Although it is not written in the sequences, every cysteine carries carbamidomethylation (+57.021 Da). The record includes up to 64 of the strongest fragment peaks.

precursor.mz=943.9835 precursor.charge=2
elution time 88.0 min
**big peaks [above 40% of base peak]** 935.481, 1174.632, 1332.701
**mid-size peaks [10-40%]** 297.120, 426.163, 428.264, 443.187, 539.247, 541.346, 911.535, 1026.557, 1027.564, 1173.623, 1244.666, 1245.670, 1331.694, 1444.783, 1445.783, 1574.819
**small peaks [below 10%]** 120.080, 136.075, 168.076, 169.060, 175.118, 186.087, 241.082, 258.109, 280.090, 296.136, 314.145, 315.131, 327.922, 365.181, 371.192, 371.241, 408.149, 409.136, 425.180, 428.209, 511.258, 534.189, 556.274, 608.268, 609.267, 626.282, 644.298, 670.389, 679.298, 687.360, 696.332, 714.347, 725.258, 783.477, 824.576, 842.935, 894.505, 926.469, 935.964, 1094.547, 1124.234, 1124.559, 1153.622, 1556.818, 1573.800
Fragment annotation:
175.118,y1
371.241,y3
428.264,y4
541.346,y5
670.389,y6
783.477,y7
911.535,y8
1026.557,y9
1173.623,y10
1244.666,y11
1331.694,y12
1444.783,y13
1573.800,y14
186.087,b2
314.145,b3
443.187,b4
556.274,b5
714.347,b7
894.505,y8-NH3
1556.818,y14-NH3
842.935,y15-NH3 2+
168.076,b2-H2O
169.060,b2-NH3
296.136,b3-H2O
297.120,b3-NH3
425.180,b4-H2O
426.163,b4-NH3
539.247,b5-NH3
626.282,b6-NH3
696.332,b7-H2O
935.481,prec-NH3 2+
258.109,int QE
315.131,int GQE
371.192,int QEL
120.080,F immonium
1027.564,y9 iso1
Interpretation: QGQELSAFDQLELGPVR
Certainty: 99%
Modified residues: none | Monoisotopic mass: 1885.9534 Da | Precursor error: -0.5 ppm | Share of listed intensity explained: 60% | Backbone bonds with an ion: 14 of 16 | From protein: Mitochondrial adenine nucleotide transporter BTL3 (KIW84_054018, A0A9D4WUH5) | Organism: Pisum sativum | Precursor neutral mass: 1885.952 Da | Residues the ladder does not order: Q1-G2, P15-V16

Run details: Source species: Lathyrus oleraceus. The sample: material: chloroplast membrane fraction; extract: sucrose gradient membrane fraction, in-gel tryptic digest. Cleavage enzyme: trypsin. MS instrument: Orbitrap Eclipse.